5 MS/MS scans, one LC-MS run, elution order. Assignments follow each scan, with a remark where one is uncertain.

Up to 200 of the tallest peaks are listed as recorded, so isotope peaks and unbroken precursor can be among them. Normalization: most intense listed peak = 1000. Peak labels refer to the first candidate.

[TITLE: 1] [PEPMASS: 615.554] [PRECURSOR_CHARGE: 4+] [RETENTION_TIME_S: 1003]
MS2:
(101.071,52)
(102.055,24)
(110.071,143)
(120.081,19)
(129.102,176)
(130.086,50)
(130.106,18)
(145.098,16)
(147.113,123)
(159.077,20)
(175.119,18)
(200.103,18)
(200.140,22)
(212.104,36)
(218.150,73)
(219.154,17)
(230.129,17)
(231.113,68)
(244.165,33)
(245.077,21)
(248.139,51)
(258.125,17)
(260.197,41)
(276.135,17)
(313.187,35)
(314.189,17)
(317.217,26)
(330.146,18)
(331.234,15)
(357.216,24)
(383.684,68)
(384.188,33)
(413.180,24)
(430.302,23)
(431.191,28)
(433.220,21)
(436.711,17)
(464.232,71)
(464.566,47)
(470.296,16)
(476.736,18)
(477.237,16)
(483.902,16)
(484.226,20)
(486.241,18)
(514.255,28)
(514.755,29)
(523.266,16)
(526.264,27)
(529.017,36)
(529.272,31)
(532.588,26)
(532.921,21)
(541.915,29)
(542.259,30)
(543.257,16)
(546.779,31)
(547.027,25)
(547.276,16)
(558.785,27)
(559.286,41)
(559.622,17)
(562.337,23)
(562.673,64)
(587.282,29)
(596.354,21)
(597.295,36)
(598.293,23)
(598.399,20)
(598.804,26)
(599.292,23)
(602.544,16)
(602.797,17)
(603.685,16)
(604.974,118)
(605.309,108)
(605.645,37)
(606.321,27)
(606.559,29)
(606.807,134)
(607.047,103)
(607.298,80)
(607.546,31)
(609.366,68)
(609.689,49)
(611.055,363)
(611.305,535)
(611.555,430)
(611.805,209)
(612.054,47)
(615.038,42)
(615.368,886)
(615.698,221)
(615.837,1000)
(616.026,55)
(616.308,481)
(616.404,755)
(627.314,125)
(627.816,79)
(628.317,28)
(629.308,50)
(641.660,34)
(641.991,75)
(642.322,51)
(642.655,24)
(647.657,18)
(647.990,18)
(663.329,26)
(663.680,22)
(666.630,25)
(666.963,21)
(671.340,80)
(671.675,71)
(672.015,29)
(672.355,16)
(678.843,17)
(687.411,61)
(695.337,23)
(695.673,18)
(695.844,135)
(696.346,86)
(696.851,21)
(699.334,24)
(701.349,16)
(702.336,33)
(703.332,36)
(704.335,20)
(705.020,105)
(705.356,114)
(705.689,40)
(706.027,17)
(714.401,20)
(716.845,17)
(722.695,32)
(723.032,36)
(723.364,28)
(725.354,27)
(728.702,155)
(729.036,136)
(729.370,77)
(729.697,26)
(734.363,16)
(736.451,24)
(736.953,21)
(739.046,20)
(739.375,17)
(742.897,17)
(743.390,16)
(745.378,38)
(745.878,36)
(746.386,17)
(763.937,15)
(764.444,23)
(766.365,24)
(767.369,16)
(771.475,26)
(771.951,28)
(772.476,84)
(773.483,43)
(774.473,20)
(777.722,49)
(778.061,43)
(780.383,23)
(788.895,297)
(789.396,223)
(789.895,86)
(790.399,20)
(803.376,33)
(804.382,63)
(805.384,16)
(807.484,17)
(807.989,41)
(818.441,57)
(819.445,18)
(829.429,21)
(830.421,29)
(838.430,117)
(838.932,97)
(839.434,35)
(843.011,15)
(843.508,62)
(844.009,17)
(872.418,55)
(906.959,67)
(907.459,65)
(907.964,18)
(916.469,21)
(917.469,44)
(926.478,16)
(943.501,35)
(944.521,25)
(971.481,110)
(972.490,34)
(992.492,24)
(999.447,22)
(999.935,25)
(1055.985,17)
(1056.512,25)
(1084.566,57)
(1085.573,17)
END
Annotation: 102.06 (a1), 110.07 (imm H), 129.10 (y1-H2O), 130.09 (y1-NH3), 130.11 (y1-H2O 13C), 147.11 (y1), 200.14 (y2-H2O), 218.15 (y2), 219.15 (y2 13C), 245.08 (b2), 331.23 (y3), 526.26 (y19⁴⁺), 611.06 (p-H2O⁴⁺), 611.31 (p-H2O⁴⁺ 13C), 611.56 (p-H2O⁴⁺ 13C2), 611.81 (p-H2O⁴⁺ 13C3), 663.33 (y18³⁺), 678.84 (y12²⁺), 687.41 (y7), 701.35 (y19³⁺), 725.35 (b13-H2O²⁺), 734.36 (b13²⁺), 739.05 (y20³⁺), 739.38 (y20³⁺ 13C), 742.90 (y13²⁺), 818.44 (y8), 819.45 (y8 13C), 838.43 (y15-NH3²⁺), 838.93 (y15-NH3²⁺ 13C), 839.43 (y15-NH3²⁺ 13C2), 917.47 (y17-NH3²⁺), 992.49 (y9), 999.45 (b18-H2O²⁺), 999.94 (b18-NH3²⁺), 1055.99 (b19-H2O²⁺)
Candidates:
1) EDLNHTGAHKLNHC[Propionamide]MGEGLLAK 40%

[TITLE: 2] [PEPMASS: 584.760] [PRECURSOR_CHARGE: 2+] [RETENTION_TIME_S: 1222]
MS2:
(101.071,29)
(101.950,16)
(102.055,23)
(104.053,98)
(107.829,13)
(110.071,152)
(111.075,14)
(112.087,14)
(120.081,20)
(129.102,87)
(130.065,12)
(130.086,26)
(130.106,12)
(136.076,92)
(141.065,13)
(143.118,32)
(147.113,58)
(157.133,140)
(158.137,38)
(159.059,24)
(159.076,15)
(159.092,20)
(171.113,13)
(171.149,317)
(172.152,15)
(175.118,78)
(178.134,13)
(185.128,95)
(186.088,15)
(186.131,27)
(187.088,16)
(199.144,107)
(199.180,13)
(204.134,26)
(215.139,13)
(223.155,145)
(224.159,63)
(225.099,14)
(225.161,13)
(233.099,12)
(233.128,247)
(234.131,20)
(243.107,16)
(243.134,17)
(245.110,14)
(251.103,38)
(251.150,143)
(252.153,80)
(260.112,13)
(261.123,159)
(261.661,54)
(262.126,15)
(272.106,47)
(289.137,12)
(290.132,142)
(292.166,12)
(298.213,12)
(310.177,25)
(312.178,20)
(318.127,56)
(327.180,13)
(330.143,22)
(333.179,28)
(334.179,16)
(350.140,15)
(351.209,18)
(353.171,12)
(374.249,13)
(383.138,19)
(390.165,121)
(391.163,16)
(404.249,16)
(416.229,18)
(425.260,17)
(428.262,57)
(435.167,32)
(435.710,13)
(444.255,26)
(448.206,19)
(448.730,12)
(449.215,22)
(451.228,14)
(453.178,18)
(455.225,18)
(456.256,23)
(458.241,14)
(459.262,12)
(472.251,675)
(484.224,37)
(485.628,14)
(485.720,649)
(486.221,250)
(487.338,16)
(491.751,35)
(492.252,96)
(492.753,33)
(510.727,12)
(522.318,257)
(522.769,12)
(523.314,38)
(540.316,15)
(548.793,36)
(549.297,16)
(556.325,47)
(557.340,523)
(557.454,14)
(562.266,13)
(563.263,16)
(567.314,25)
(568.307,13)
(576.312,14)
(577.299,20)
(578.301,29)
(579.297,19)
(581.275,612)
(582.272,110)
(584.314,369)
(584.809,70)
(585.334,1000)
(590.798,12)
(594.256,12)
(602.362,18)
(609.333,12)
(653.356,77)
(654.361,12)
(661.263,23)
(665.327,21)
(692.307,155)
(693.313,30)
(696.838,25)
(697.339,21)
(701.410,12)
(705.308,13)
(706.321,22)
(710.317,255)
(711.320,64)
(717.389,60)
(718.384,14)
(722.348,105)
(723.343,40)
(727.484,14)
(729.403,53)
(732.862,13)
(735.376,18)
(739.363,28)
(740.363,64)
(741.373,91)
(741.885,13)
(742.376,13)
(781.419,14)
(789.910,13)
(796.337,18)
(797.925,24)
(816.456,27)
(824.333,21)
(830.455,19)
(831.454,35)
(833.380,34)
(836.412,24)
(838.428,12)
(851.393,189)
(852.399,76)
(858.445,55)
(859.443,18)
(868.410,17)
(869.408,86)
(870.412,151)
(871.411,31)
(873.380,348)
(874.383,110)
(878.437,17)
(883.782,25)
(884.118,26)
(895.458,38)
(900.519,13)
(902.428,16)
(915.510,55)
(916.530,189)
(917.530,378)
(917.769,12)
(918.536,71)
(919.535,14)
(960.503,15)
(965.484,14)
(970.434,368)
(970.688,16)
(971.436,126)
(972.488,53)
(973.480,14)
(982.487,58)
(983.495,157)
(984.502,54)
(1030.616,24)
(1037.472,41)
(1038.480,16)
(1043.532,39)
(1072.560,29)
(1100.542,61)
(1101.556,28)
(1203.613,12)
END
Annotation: 102.06 (imm E), 104.05 (imm M), 129.10 (y1-H2O), 130.09 (y1-NH3), 130.11 (y1-H2O 13C), 147.11 (y1), 159.09 (imm W), 204.13 (y2), 290.13 (a2), 318.13 (b2), 404.25 (y4), 510.73 (y9-NH3²⁺), 578.30 (y5), 665.33 (y6), 722.35 (y7), 833.38 (y8-H2O), 851.39 (y8), 852.40 (y8 13C), 1037.47 (y9), 1038.48 (y9 13C)
Candidates:
1) MWEGSC[Propionamide]SIGK 40%

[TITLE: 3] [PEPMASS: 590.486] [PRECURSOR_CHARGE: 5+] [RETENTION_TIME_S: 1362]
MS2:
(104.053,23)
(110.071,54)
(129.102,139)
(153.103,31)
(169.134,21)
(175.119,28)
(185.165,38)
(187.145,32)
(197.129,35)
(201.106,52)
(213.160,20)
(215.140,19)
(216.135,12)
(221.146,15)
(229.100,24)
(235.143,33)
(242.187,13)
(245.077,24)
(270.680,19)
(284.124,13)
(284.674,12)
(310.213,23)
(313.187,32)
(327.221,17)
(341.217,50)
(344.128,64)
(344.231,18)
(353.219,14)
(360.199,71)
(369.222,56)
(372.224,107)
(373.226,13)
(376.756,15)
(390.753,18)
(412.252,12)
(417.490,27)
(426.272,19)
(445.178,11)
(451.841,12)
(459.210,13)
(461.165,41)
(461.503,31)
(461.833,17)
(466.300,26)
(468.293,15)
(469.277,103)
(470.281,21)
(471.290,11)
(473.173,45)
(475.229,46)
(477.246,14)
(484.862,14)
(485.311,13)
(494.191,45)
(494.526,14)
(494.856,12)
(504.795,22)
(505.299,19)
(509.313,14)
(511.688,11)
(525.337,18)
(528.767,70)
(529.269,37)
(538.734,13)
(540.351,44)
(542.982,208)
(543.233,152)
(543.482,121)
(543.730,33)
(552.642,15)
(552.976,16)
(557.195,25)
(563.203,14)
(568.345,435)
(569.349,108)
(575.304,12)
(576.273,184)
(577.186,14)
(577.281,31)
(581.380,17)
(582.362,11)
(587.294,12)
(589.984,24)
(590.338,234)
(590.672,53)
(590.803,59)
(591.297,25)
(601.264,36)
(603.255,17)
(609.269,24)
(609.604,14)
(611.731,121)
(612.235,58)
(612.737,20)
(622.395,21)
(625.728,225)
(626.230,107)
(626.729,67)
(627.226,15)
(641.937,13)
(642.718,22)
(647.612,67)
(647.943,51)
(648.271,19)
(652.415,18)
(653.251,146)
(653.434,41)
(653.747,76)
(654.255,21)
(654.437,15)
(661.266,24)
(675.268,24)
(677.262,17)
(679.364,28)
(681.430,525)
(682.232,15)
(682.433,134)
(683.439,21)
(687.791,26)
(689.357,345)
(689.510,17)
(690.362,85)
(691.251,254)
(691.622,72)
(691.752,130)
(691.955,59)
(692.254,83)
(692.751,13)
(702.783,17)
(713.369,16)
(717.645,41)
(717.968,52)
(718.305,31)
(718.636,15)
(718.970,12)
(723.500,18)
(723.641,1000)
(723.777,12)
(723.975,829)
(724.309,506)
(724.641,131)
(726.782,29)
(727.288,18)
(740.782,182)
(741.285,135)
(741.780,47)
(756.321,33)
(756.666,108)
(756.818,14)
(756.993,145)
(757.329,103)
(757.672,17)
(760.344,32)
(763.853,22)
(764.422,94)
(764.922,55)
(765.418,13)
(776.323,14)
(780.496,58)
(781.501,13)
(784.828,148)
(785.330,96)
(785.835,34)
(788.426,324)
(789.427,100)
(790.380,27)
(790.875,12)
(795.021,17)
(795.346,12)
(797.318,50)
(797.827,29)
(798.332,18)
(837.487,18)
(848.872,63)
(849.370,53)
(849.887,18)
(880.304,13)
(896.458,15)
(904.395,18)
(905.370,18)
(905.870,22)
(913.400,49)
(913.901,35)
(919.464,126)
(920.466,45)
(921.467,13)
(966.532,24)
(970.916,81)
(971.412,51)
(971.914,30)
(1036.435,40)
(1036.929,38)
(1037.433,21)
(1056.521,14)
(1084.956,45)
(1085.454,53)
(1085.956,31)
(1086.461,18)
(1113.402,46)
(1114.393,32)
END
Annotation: -
Candidates: unidentified

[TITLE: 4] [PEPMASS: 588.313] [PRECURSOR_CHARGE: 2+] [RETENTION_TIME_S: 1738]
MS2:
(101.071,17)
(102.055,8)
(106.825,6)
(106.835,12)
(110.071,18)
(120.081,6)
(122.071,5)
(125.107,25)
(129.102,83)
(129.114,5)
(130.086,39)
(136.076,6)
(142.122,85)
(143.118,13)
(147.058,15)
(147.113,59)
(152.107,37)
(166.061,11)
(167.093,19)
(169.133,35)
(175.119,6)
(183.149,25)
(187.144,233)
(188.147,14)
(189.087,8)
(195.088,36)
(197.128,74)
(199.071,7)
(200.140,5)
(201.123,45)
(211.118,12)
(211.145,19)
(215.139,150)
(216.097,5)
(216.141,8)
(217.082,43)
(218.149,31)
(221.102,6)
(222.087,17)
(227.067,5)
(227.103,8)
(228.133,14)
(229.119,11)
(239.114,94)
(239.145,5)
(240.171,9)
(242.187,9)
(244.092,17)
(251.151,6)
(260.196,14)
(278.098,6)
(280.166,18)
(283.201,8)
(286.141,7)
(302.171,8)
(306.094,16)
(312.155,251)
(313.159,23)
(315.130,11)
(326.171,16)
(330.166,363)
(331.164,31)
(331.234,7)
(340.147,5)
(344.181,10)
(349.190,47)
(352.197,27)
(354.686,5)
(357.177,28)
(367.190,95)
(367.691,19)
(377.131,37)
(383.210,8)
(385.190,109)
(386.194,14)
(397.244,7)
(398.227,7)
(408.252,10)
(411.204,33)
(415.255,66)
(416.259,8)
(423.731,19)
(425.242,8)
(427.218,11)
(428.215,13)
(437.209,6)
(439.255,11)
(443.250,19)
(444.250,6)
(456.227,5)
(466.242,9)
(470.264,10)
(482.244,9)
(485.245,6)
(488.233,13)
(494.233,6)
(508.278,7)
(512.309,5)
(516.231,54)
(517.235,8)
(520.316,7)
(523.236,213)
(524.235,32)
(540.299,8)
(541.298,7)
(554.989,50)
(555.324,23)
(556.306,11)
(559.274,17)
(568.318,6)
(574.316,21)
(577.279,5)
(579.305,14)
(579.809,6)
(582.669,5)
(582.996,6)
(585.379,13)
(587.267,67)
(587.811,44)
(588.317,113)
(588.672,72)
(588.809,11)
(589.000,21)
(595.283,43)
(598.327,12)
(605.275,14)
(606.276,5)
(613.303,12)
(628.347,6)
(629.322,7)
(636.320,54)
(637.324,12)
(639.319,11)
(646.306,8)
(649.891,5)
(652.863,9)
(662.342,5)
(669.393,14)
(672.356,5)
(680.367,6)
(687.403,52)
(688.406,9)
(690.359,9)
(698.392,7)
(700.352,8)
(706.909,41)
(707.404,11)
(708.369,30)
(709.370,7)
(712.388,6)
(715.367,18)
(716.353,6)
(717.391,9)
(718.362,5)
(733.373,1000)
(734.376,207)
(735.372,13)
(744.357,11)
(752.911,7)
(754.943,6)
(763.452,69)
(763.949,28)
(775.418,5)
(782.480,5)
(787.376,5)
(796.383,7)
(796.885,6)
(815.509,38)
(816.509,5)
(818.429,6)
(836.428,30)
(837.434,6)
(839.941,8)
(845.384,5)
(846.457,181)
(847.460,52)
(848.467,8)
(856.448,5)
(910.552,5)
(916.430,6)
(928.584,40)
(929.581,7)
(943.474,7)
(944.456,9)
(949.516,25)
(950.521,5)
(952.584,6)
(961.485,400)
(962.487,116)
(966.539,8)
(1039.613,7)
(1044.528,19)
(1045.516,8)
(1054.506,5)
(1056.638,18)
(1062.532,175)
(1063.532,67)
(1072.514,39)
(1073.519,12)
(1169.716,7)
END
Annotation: 129.10 (y1-H2O), 130.09 (y1-NH3), 147.11 (y1), 183.15 (internal-LP-CO), 187.14 (a2), 188.15 (a2 13C), 189.09 (internal-TD-CO), 197.13 (b2-H2O), 199.07 (internal-TD-H2O), 200.14 (y2-H2O), 201.12 (y2-NH3), 211.15 (internal-LP), 215.14 (b2), 216.14 (b2 13C), 217.08 (internal-TD), 218.15 (y2), 229.12 (internal-DL), 278.10 (internal-C[Propionamide]M-CO), 302.17 (a3), 306.09 (internal-C[Propionamide]M), 312.16 (b3-H2O), 313.16 (b3-H2O 13C), 326.17 (internal-DLP), 330.17 (b3), 349.19 (y3), 367.19 (y6²⁺), 367.69 (y6²⁺ 13C), 377.13 (internal-C[Propionamide]MA), 385.19 (internal-PIC[Propionamide]), 386.19 (internal-PIC[Propionamide] 13C), 415.26 (a4), 416.26 (a4 13C), 423.73 (y7²⁺), 425.24 (b4-H2O), 427.22 (internal-TDLP), 439.26 (internal-DLPI), 443.25 (b4), 444.25 (b4 13C), 512.31 (a5), 516.23 (internal-PIC[Propionamide]M), 517.24 (internal-PIC[Propionamide]M 13C), 523.24 (y4), 524.24 (y4 13C), 540.30 (b5), 579.31 (p-H2O²⁺), 579.81 (p-H2O²⁺ 13C), 587.27 (internal-PIC[Propionamide]MA), 636.32 (y5), 637.32 (y5 13C), 716.35 (y6-NH3), 733.37 (y6), 734.38 (y6 13C), 846.46 (y7), 847.46 (y7 13C), 848.47 (y7 13C2), 943.47 (y8-H2O), 944.46 (y8-NH3), 961.49 (y8), 962.49 (y8 13C), 1044.53 (y9-H2O), 1062.53 (y9), 1063.53 (y9 13C)
Candidates:
1) LTDLPIC[Propionamide]MAK 90%

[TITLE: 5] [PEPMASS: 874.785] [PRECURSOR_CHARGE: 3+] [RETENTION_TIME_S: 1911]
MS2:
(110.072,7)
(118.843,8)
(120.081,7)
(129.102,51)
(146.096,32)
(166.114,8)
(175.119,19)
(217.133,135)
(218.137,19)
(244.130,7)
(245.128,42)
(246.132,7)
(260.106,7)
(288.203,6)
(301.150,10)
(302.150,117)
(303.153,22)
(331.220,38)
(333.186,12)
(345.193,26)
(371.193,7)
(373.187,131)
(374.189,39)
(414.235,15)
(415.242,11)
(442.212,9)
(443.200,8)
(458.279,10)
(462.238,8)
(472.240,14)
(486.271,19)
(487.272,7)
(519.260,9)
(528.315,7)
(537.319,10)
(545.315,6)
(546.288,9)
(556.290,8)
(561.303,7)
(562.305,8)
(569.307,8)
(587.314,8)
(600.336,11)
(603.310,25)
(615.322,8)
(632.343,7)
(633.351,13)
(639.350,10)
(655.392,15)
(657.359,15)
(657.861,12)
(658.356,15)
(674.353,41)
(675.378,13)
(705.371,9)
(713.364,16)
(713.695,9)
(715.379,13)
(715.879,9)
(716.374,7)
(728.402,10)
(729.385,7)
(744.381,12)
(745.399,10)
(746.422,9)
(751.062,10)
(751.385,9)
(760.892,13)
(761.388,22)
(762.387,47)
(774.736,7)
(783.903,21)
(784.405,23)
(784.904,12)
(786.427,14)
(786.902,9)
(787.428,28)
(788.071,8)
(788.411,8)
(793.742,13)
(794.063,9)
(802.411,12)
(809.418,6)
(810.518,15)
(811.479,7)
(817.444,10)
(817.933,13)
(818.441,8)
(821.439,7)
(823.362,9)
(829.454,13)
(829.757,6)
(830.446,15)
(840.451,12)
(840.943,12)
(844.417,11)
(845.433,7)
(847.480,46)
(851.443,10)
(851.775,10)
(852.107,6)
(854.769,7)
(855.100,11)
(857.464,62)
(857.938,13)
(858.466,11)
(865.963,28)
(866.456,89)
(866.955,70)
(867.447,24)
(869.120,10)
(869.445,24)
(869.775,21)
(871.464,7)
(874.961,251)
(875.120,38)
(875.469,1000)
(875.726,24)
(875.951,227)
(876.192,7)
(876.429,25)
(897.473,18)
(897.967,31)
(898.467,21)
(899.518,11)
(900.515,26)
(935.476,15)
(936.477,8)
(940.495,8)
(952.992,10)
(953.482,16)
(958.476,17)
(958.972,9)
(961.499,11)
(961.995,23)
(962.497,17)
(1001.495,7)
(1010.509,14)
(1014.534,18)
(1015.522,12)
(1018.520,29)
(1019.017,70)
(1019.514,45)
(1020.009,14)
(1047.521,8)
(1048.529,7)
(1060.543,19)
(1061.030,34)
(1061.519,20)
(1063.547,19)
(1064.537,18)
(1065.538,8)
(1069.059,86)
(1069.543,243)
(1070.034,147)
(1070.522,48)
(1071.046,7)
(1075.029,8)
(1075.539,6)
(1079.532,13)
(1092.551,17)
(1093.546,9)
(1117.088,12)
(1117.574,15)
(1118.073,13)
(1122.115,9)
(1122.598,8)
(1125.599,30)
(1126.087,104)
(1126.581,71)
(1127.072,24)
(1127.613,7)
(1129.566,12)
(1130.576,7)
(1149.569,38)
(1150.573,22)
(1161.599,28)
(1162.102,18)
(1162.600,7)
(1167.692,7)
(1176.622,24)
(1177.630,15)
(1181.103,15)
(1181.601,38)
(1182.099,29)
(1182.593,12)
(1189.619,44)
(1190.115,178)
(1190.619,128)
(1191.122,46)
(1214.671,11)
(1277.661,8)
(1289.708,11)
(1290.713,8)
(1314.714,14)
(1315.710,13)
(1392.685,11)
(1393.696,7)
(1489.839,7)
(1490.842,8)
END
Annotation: 110.07 (imm H), 120.08 (imm F), 166.11 (y2²⁺), 175.12 (y1), 217.13 (a2), 218.14 (a2 13C), 245.13 (b2), 246.13 (b2 13C), 301.15 (internal-TAQ), 302.15 (b3), 303.15 (b3 13C), 331.22 (y2), 345.19 (a4), 373.19 (b4), 374.19 (b4 13C), 414.24 (internal-LTAQ), 458.28 (a5), 486.27 (b5), 487.27 (b5 13C), 545.32 (y4), 569.31 (b6-H2O), 587.31 (b6), 674.35 (y5), 715.38 (y13²⁺), 715.88 (y13²⁺ 13C), 716.37 (y13²⁺ 13C2), 783.90 (y14²⁺), 784.41 (y14²⁺ 13C), 784.90 (y14²⁺ 13C2), 830.45 (y7), 840.45 (y15²⁺), 869.12 (p-NH3³⁺), 897.47 (y16²⁺), 897.97 (y16²⁺ 13C), 898.47 (y16²⁺ 13C2), 940.50 (y8-H2O), 952.99 (y17-NH3²⁺), 961.50 (y17²⁺), 962.00 (y17²⁺ 13C), 962.50 (y17²⁺ 13C2), 1018.52 (y18²⁺), 1019.02 (y18²⁺ 13C), 1019.51 (y18²⁺ 13C2), 1020.01 (y18²⁺ 13C3), 1060.54 (y19-NH3²⁺), 1125.60 (y20²⁺), 1181.10 (y22-NH3²⁺), 1181.60 (y22-NH3²⁺ 13C), 1182.10 (y22-NH3²⁺ 13C2), 1182.59 (y22-NH3²⁺ 13C3), 1189.62 (y22²⁺), 1314.71 (y12), 1315.71 (y12 13C)
Candidates:
1) [Delta:H(2)C(2)]-AFGAITNQNIHDALTAQGVEVDRR 90%

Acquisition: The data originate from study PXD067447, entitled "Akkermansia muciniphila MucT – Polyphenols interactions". The sample material stems from Akkermansia muciniphila ATCC BAA-835. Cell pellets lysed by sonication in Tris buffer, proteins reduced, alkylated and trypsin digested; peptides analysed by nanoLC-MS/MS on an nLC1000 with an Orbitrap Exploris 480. Proteins were digested with trypsin. Peptides were fragmented with HCD and the spectra were recorded on Orbitrap Exploris 480.